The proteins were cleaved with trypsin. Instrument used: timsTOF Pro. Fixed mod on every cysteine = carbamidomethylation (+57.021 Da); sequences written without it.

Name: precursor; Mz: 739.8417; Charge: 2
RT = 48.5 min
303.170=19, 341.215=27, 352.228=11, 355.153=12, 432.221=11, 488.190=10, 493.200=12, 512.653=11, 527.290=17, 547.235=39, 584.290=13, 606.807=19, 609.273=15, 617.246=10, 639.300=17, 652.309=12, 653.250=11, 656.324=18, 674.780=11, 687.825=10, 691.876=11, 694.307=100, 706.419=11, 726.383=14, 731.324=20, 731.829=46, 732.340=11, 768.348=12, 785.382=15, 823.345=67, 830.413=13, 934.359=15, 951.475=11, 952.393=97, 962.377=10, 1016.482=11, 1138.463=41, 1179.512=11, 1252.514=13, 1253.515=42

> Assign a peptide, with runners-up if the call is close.
LLNWEEFDEQR
Confidence: 99%
Also possible: n/a

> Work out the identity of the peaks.
y2 +QR at 303.17 | y3 +E at 432.22 | y4 +D at 547.24 | y5 +F at 694.31 | y6 +E at 823.35 | y7 +E at 952.39 | y8 +W at 1138.46 | y9 +N at 1252.51 | b3 +LLN at 341.22 | b4 +W at 527.29 | b5 +E at 656.32 | b6 +E at 785.38 | y10-NH3++ at 674.78 | b5-NH3 at 639.30 | b6-NH3 at 768.35 | precursor-NH3++ at 731.32